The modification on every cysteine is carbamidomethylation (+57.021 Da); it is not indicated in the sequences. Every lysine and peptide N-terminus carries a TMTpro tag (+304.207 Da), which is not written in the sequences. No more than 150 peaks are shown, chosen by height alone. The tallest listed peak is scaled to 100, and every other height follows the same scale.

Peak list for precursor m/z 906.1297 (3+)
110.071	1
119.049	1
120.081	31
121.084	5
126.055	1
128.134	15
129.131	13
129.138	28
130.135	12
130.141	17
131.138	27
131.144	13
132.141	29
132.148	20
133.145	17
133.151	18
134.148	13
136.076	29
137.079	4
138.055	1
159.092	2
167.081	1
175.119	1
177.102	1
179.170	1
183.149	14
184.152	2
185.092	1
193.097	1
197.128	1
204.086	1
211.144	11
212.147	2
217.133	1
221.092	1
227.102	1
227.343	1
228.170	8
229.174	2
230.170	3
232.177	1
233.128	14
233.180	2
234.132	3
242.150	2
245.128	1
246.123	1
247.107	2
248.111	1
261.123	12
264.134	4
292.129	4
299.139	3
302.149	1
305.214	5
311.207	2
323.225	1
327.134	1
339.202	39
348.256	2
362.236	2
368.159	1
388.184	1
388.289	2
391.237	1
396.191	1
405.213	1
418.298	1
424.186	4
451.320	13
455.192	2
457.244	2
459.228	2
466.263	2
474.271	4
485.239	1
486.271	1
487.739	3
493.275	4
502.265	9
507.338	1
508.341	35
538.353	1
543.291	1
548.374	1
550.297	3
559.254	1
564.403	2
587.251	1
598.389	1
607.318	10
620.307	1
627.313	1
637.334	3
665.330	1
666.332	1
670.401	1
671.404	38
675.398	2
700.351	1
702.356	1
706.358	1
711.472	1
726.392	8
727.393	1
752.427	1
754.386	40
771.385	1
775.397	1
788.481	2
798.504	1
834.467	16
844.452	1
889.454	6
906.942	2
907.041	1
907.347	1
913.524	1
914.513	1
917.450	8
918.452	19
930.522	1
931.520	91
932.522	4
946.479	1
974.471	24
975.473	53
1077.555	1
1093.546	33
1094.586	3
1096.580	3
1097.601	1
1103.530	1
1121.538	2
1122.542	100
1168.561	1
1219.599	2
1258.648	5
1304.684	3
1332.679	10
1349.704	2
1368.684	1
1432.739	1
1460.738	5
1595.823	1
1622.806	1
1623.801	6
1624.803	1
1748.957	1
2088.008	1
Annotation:
451.320,y1
508.341,y2
671.404,y3
834.467,y4
931.520,y5
466.263,y5 2+
1094.586,y6
362.236,b1
493.275,b2
550.297,b3
607.318,b4
754.386,b5
917.450,b6
974.471,b7
1121.538,b8
1622.806,b12
1077.555,y6-NH3
1368.684,y8-NH3
1103.530,b8-H2O
726.392,a5
889.454,a6
946.479,a7
1093.546,a8
183.149,internal-PL-CO
193.097,internal-YG-CO
211.144,internal-PL
217.133,internal-FP-CO
221.092,internal-YG
233.128,internal-YP-CO
242.150,internal-LQ
245.128,internal-FP
261.123,internal-YP
264.134,internal-QY-CO
292.129,internal-QY
299.139,internal-YY-CO
302.149,internal-GFP
327.134,internal-YY
339.202,internal-PLQ
368.159,internal-GFY
405.213,internal-LQY
424.186,internal-YYP
455.192,internal-QYY
486.271,internal-FPLQ
502.265,internal-PLQY
587.251,internal-YYPY
665.330,internal-PLQYY
120.081,F immonium
136.076,Y immonium
305.214,cleaved tag
128.134,reporter
129.131,reporter
129.138,reporter
130.135,reporter
130.141,reporter
131.138,reporter
131.144,reporter
132.141,reporter
132.148,reporter
133.145,reporter
133.151,reporter
134.148,reporter
121.084,F immonium M+1
137.079,Y immonium M+1
184.152,internal-PL-CO M+1
212.147,internal-PL M+1
234.132,internal-YP-CO M+1
727.393,a5 M+1
932.522,y5 M+1
Peptide: GMGGFYGFPLQYYPYYGK, probability 0.99
Modifications: only the fixed ones; Theoretical neutral mass: 2715.3693 Da; Bond coverage: 14 of 17; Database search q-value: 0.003; Source protein: Sodium/potassium-transporting ATPase subunit beta-1 (Atp1b1, P07340); Species: Rattus norvegicus; Specificity: one end was not made by the enzyme

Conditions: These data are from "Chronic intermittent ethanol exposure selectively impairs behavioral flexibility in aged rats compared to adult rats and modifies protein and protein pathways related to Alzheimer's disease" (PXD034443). Sample: Rattus norvegicus. Experimental condition: material: hippocampus; time: aged (70 weeks old at start); tmt mix: ethanol gavage and water gavage rats; fraction: 23. Digestion enzyme: trypsin. Instrument used: Q Exactive HF.